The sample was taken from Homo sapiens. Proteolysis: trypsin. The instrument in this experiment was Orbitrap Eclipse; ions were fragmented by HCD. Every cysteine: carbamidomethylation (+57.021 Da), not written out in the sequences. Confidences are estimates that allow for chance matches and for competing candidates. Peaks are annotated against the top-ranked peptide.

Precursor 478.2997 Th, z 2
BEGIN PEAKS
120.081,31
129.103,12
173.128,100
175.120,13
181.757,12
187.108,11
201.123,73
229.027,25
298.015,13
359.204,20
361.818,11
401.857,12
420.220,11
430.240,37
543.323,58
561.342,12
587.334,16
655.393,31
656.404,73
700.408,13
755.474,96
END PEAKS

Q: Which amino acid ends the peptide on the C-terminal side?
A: Residue: arginine (R).

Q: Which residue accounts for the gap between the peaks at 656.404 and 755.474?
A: The separation is 99.070, consistent with valine (V) at residue mass 99.068.

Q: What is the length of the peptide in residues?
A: 9 residues.

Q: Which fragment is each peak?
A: y1+ = 175.120, y3+ = 359.204, y4+ = 430.240, y5+ = 543.323, y6+ = 656.404, y7+ = 755.474, b2+ = 201.123, a2+ = 173.128

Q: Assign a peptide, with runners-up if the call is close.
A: {"TVVLLAPSR": "99%"}

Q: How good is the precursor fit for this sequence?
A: With a calculated m/z of 478.3004, the error comes to -1.4 ppm.

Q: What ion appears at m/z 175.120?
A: m/z 175.120 is identified as y1+, representing the last residue (R), charge 1+.

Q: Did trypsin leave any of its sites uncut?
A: Count: 0.

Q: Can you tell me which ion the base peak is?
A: Peak m/z 173.128 -> a2+: the first 2 residues (TV), charge 1+, minus CO.